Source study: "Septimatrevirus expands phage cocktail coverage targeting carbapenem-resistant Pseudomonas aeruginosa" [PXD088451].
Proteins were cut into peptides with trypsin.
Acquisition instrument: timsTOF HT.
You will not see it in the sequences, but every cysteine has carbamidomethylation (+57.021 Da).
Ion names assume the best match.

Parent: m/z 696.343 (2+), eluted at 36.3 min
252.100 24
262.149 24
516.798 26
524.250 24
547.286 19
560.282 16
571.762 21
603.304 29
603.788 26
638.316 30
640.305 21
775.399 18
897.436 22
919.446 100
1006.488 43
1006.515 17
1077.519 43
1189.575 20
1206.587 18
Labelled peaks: 262.149 y2 +SR, 547.286 y5 +GLD, 775.399 y7 +VE, 919.446 y9 +GS, 1006.488 y10 +S, 1077.519 y11 +A
Plausible peptides:
1. VSQASGSVEGLDSR (0.90)
Modified residues: none | Molecular formula: C55H94N18O24 | Monoisotopic mass: 1390.6688 Da | Cleavages seen: 6 of 13 | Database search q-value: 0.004 | Measured neutral mass: 1390.671 Da | Peptide ends: one end was not made by the enzyme